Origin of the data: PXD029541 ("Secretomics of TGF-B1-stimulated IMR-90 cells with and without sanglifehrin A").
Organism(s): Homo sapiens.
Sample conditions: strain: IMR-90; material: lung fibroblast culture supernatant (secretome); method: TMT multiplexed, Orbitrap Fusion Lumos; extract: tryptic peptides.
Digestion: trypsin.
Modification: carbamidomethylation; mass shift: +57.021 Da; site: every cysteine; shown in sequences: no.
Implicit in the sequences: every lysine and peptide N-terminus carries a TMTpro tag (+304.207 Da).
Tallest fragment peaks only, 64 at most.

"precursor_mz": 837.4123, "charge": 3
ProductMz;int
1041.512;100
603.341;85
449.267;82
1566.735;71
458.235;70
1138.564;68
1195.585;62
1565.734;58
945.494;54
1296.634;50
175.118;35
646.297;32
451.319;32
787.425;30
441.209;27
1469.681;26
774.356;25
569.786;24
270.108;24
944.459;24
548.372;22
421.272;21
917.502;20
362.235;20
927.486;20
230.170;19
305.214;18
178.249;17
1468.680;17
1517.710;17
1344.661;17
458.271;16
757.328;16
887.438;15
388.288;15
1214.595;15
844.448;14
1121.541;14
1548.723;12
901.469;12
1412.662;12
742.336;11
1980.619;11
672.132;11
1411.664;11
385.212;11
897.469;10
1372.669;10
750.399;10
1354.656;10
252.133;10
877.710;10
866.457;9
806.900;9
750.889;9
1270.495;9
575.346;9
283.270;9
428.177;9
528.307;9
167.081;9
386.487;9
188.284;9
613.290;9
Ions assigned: 175.118 y1; 458.235 y4; 646.297 y6; 774.356 y7; 887.438 y8; 944.459 y9; 1041.512 y10; 1138.564 y11; 569.786 y11²⁺; 1195.585 y12; 1296.634 y13; 1411.664 y14; 1468.680 y15; 1565.734 y16; 362.235 b1; 449.267 b2; 603.341 b4; 787.425 b6; 844.448 b7; 945.494 b8; 1214.595 b11; 1372.669 b13; 441.209 y4-NH3; 757.328 y7-NH3; 1121.541 y11-NH3; 528.307 b3-H2O; 927.486 b8-H2O; 1354.656 b13-H2O; 421.272 a2; 575.346 a4; 917.502 a8; 1344.661 a13; 252.133 int PGP; 270.108 int PGD; 428.177 int PGDTG; 305.214 tag ion; 1412.662 y14 M+1; 1469.681 y15 M+1; 1566.735 y16 M+1
Possible identities:
  GSPGPSGTPGDTGPPGLQGMPGER | 99%
Formula: C99[13C]7H169N29[15N]2O37S
Share of listed intensity explained: 80%
Bond coverage: 18 of 23